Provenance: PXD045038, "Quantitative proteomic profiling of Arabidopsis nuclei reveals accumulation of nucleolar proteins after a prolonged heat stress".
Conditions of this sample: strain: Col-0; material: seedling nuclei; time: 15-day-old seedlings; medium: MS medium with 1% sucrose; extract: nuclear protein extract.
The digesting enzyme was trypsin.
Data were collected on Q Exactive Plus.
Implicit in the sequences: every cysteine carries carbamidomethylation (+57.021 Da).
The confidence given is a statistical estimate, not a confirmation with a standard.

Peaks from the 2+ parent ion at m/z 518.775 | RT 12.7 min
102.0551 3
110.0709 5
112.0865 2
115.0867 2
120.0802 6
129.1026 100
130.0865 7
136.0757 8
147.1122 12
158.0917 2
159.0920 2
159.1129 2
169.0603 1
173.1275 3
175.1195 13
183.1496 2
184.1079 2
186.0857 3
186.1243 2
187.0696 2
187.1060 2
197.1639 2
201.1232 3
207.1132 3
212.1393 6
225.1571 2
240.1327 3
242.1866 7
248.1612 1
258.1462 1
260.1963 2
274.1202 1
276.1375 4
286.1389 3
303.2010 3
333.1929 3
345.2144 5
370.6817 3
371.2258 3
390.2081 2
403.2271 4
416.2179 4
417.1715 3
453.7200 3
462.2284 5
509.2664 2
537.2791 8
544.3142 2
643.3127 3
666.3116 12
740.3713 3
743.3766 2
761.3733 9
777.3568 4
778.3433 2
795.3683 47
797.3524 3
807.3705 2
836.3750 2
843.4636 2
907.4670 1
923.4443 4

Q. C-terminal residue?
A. Arginine (R)

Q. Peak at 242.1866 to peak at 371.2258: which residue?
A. Peak-to-peak difference 129.0392; matches glutamate (E), residue mass 129.0426.

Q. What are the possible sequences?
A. {"LKEEFNTR": "almost certain"}

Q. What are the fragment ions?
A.
102.0551,imm. E
112.0865,imm. R-NH3
120.0802,imm. F
158.0917,y1-NH3+
175.1195,y1+
225.1571,b2-NH3+
242.1866,b2+
371.2258,b3+
390.2081,y3+
453.7200,y7-NH3++
462.2284,y7++
537.2791,y4+
666.3116,y5+
743.3766,b6-H2O+
761.3733,b6+
777.3568,y6-H2O+
778.3433,y6-NH3+
795.3683,y6+
923.4443,y7+

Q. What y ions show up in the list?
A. y1, y3, y4, y5, y6 and y7.

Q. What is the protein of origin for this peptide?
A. Acetyl-coenzyme A carboxylase carboxyl transferase subunit alpha, chloroplastic (CAC3, Q9LD43), residues 519 to 526 (shared; other genes: 1).